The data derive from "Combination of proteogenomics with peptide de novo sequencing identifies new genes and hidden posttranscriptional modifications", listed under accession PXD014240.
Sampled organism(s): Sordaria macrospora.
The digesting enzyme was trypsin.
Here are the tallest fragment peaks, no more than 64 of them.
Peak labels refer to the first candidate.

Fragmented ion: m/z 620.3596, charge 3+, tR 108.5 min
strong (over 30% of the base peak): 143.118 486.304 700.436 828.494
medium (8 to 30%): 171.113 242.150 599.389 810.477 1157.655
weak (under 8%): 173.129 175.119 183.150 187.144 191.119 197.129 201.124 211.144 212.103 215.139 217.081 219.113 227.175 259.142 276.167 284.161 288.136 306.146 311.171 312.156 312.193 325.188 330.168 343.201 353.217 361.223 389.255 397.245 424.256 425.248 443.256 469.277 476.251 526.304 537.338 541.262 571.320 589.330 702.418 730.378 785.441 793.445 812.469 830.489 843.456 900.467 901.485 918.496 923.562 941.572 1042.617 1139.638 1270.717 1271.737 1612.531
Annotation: 175.119 -> y1 +R, 276.167 -> y2 +T, 389.255 -> y3 +I, 486.304 -> y4 +P, 599.389 -> y5 +L, 700.436 -> y6 +T, 828.494 -> y7 +Q, 941.572 -> y8 +L, 1042.617 -> y9 +T, 1157.655 -> y10 +D, 171.113 -> b2 +GL, 242.150 -> b3 +A, 476.251 -> b5 +FS, 589.330 -> b6 +L, 702.418 -> b7 +L, 918.496 -> b9 +DT, 259.142 -> y2-NH3, 469.277 -> y4-NH3, 810.477 -> y7-H2O, 923.562 -> y8-H2O, 1139.638 -> y10-H2O, 571.320 -> b6-H2O, 143.118 -> a2, 173.129 -> int(SL-CO), 183.150 -> int(LP-CO), 187.144 -> int(TL-CO), 191.119 -> int(AF-CO), 197.129 -> int(TL-H2O), 201.124 -> int(SL), 211.144 -> int(LP), 215.139 -> int(TL), 217.081 -> int(DT), 219.113 -> int(AF), 227.175 -> int(LL), 288.136 -> int(AFS-H2O), 306.146 -> int(AFS), 312.156 -> int(LDT-H2O), 312.193 -> int(TLP), 325.188 -> int(TLQ-H2O), 330.168 -> int(LDT), 343.201 -> int(TLQ)
Proposed sequence: GLAFSLLDTLQTLPITR
Confidence: very strong
Lower-ranked matches: -
Modified residues: none; Intensity explained: 90%; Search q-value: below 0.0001; Source protein: Uncharacterized protein (SMACR_10145, A0A8S8ZRT3); Location: 59-75; Stretches of unproven order: G1-L2, F4-S5